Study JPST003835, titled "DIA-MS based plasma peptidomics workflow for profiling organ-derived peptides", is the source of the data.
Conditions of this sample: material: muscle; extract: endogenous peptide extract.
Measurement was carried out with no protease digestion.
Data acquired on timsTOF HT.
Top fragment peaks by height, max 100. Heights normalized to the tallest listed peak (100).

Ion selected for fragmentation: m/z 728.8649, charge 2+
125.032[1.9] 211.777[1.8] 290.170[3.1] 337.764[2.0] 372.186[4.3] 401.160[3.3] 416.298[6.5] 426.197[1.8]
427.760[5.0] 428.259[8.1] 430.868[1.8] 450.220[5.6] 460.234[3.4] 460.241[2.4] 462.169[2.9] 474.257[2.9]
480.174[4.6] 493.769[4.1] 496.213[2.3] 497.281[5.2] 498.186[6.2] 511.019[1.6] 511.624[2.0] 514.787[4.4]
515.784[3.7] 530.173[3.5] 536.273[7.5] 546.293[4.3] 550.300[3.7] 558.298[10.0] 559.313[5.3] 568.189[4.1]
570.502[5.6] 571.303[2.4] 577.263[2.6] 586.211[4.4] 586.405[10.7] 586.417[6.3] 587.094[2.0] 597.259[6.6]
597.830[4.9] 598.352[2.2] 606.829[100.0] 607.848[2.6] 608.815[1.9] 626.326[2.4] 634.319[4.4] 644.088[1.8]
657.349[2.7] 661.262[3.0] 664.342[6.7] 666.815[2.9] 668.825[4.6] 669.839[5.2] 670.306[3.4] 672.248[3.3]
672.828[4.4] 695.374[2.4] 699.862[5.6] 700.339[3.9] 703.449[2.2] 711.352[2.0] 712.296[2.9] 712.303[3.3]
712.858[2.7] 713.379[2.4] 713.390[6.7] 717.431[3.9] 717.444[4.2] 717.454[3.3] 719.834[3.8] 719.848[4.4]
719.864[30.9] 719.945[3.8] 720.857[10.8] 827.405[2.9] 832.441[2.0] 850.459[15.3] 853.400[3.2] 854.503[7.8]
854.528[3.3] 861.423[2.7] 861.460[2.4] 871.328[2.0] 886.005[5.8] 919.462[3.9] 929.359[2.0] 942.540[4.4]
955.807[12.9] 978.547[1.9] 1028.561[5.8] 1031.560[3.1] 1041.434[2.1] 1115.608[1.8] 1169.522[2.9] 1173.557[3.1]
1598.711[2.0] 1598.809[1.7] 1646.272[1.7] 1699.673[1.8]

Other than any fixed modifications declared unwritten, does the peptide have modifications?
Modifications to report: none.

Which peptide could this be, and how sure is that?
EDPSSSHMGIKIR, probability 99%

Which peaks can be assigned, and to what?
* 416.298 = y3
* 427.760 = y7²⁺
* 496.213 = PSSSH internal
* 498.186 = b5-H2O
* 514.787 = y9²⁺
* 558.298 = y10²⁺
* 586.405 = y5
* 597.830 = y11-H2O²⁺
* 606.829 = y11²⁺
* 664.342 = y12²⁺
* 717.444 = y6
* 719.864 = precursor-H2O²⁺
* 854.503 = y7
* 871.328 = b8
* 1028.561 = y9
* 1041.434 = b10
* 1115.608 = y10
* 1169.522 = b11

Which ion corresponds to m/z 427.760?
The peak at m/z 427.760 is the ion y7²⁺, which here means the last 7 residues (HMGIKIR), charge 2+.